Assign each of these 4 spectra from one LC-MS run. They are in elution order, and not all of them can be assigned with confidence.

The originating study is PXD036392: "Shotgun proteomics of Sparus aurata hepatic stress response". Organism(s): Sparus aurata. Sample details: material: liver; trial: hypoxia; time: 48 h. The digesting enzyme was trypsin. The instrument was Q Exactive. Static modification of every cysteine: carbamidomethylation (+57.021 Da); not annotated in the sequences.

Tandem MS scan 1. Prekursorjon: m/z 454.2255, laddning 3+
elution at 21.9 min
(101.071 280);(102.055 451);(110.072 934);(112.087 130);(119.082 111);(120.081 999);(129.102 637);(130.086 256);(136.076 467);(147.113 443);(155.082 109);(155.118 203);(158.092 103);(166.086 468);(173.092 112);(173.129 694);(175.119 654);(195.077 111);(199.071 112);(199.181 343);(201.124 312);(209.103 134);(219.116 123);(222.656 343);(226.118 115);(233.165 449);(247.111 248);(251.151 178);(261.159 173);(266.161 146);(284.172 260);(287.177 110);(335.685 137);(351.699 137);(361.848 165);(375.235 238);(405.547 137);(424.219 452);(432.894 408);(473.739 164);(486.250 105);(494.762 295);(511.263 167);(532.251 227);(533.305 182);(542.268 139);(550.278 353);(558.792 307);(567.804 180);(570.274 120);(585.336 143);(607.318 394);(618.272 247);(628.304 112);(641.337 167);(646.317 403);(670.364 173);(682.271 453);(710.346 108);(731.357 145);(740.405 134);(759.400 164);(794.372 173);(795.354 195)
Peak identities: y1 at 147.113, y2 at 284.172, y5 at 585.336, b2 at 247.111, y1-H2O at 129.102, y1-NH3 at 130.086, y2-H2O at 266.161, a2 at 219.116, Imm-E at 102.055, Imm-H at 110.072
Best candidate: VM(ox)VDANESTIHK isolated at M+1 - 0.80
Neutral mass: 1359.655 Da (M+1 peak)

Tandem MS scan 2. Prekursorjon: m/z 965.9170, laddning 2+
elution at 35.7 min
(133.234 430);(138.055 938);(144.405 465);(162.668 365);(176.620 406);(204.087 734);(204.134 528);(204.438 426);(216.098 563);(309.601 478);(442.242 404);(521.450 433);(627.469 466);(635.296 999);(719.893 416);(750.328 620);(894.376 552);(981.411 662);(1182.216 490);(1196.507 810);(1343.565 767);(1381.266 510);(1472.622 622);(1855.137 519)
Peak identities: y2 at 204.134, y6 at 635.296, y7 at 750.328, y9 at 894.376, y10 at 981.411, y12 at 1196.507, y13 at 1343.565, y14 at 1472.622, b2 at 216.098
Best candidate: SQSGVEFNTSGSN(deam)NTDTGK - 0.95
Chemical formula: C76H119N23O36
Matched intensity: 45%
Neutral mass: 1929.819 Da

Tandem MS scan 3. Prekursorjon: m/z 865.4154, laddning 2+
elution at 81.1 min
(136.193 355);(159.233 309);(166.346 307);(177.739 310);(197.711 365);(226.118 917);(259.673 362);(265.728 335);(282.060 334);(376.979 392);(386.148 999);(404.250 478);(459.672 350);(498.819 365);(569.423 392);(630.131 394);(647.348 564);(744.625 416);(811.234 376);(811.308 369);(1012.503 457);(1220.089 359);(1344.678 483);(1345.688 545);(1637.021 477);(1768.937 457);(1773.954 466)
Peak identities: y4 at 404.250, y6 at 647.348, y13 at 1344.678, b2 at 226.118, b3 at 386.148, y13 13C at 1345.688
Best candidate: PQCPSLSTPDGWGVTK - 0.80
Neutral mass: 1728.816 Da

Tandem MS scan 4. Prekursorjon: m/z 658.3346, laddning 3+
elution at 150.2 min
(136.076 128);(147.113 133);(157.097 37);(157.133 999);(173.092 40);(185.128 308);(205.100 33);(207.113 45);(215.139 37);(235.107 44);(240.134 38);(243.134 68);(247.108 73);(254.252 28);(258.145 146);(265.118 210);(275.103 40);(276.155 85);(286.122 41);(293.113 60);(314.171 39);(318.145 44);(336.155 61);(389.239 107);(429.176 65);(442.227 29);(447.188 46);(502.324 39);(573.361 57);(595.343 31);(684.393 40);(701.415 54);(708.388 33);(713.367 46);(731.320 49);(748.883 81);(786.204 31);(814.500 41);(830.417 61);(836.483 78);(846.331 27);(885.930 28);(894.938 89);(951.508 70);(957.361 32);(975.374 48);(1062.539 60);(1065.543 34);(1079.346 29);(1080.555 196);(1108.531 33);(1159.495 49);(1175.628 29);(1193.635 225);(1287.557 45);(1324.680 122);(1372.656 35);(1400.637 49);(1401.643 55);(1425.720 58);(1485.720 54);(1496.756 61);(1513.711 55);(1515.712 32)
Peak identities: y1 at 147.113, y2 at 276.155, y3 at 389.239, y4 at 502.324, y5 at 573.361, y6 at 701.415, y7 at 814.500, y8 at 951.508, y9 at 1080.555, y10 at 1193.635, y11 at 1324.680, y12 at 1425.720, y12²⁺ at 713.367, y13 at 1496.756, y13²⁺ at 748.883, y14²⁺ at 830.417, y15²⁺ at 894.938, b2 at 185.128, b3 at 314.171, b10 at 1159.495, b12 at 1400.637, y2-H2O at 258.145, y6-NH3 at 684.393, y9-H2O at 1062.539, y10-H2O at 1175.628, y15-H2O²⁺ at 885.930, a2 at 157.133, int. AT at 173.092, int. YA-CO at 207.113, int. IE-CO at 215.139, int. YA at 235.107, int. IE at 243.134, int. EY-CO at 265.118, int. EY-H2O at 275.103, int. EY at 293.113, int. YAT-H2O at 318.145, int. YAT at 336.155, Imm-Y at 136.076, b12 13C at 1401.643
Best candidate: AIEYATMIEDLQALLEK plus a sodium ion in place of a proton (+21.982 Da), site not determined - 0.90
Neutral mass: 1971.982 Da